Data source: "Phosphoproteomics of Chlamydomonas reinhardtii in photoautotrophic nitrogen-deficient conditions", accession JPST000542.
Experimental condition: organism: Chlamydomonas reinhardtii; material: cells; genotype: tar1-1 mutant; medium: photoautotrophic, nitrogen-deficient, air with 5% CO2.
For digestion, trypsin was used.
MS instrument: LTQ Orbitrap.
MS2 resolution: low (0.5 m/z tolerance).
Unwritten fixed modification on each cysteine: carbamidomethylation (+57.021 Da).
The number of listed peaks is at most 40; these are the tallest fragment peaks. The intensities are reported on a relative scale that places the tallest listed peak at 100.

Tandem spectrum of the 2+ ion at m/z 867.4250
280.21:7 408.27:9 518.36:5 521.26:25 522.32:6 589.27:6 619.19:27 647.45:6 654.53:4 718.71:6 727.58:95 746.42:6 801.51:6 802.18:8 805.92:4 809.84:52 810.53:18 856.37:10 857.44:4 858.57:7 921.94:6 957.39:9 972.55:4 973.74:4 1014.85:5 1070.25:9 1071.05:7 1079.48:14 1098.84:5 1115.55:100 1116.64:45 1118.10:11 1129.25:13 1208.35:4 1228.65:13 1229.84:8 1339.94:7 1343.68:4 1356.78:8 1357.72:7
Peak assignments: y4 = 518.36 | y5 = 647.45 | y6 = 746.42 | y10 = 1115.55 | y11 = 1228.65 | y12 = 1356.78 | y13^2+ = 727.58 | b5 = 619.19 | b3-H3PO4 = 280.21 | b4-H3PO4 = 408.27 | b5-H3PO4 = 521.26 | b8-H2O = 856.37 | p-H2O^2+ = 858.57 | b5-H3PO4 isotope = 522.32 | y10 isotope = 1116.64 | y11 isotope = 1229.84 | y12 isotope = 1357.72
Best hit: S[+79.9663]LPQIPASNVELETR
How sure: confident
Mods: phosphorylation on S1; Molecular formula: C71H121N20O28P; Precursor mass error: -2.4 ppm; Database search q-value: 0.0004; Residues whose order the peaks leave open: S1-L2, P6-N9, L12-R15